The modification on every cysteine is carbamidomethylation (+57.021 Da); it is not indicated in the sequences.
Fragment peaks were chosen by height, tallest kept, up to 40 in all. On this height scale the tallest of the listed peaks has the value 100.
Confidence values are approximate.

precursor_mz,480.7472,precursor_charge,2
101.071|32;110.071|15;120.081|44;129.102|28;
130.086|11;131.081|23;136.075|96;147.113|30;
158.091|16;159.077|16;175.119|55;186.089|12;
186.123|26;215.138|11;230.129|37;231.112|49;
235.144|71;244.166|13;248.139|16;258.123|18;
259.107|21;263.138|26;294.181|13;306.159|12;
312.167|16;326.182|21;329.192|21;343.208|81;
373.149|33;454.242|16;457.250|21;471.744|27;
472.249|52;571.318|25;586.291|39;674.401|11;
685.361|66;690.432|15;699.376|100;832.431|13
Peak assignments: 175.119 y1 +R, 343.208 y3 +PA, 472.249 y4 +E, 571.318 y5 +V, 685.361 y6 +N, 832.431 y7 +F, 158.091 y1-17, 326.182 y3-17, 454.242 y4-18, 258.123 b2-18, 259.107 b2-17, 373.149 b3-17, 101.071 a1, 248.139 a2, 471.744 precursor-18^2, 120.081 Imm-F
Best candidate: QFNVEPAR
P(correct): 0.99
Not ruled out: none in contention
Formula: C42H65N13O13
Explained intensity: 43%
Cleavages seen: 6 of 7
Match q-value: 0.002
Stretches of unproven order: P6-A7

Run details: Enzyme used for proteolysis: trypsin. Analysis was carried out on Q Exactive.